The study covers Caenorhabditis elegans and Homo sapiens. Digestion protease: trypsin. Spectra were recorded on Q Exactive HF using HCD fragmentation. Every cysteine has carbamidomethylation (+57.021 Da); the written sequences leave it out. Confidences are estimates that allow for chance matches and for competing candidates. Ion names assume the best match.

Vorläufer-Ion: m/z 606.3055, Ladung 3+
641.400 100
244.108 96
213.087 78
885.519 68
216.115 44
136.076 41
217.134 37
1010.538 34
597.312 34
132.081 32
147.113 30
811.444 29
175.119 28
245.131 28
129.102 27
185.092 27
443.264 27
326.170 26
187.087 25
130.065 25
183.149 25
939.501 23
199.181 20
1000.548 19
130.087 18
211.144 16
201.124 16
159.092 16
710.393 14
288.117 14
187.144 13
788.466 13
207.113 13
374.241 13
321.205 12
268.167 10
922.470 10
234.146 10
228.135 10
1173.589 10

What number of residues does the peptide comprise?
16 residues.

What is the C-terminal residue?
It is arginine (R).

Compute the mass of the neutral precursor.
It comes to 1815.895 Da, via (m/z − 1.00728) × 3.

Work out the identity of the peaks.
imm. Y (136.076); imm. W (159.092); y1 (175.119); a2 (216.115); b2 (244.108); internal ADT (288.117); y5 (597.312); y6 (710.393); y7 (811.444); y8-NH3 (922.470); y8 (939.501); y9 (1010.538)

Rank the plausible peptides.
GWIADTYAQTIGHLDR
Confidence: 0.99